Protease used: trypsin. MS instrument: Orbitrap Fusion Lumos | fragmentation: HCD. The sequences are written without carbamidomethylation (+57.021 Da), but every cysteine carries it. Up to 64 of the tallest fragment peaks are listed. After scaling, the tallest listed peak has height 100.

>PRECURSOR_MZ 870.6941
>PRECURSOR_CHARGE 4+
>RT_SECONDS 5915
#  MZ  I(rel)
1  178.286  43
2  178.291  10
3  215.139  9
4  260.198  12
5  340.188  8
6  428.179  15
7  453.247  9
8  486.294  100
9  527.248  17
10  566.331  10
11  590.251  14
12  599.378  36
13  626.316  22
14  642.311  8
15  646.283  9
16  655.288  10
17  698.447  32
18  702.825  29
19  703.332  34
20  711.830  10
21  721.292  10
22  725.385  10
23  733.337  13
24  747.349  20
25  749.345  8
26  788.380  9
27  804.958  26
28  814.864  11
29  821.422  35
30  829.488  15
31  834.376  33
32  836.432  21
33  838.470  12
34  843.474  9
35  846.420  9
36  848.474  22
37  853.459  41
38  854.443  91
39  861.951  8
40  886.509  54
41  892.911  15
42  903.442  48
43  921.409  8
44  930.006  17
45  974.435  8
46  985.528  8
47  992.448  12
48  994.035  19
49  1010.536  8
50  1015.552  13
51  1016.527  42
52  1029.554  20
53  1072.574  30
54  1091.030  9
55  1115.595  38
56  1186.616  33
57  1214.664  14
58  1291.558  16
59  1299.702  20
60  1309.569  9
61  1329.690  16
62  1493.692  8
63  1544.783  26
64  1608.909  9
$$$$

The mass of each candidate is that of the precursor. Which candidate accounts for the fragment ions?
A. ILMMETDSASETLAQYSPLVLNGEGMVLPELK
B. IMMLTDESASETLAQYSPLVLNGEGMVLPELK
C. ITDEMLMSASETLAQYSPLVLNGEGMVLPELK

Final answer: C, ITDEMLMSASETLAQYSPLVLNGEGMVLPELK. Matched b and y ions per candidate: 21 for A, 21 for B and 24 for C.

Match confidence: very high, 99%
Peak identities:
  260.198 y2
  486.294 y4
  599.378 y5
  698.447 y6
  829.488 y7
  886.509 y8
  1015.552 y9
  1072.574 y10
  1186.616 y11
  1299.702 y12
  1608.909 y15
  804.958 y15++
  848.474 y16++
  930.006 y17++
  994.035 y18++
  1029.554 y19++
  215.139 b2
  590.251 b5
  703.332 b6
  834.376 b7
  921.409 b8
  992.448 b9
  1309.569 b12
  1493.692 b14
  985.528 y18-NH3++
  974.435 b9-H2O
  1291.558 b12-H2O
  340.188 LPE internal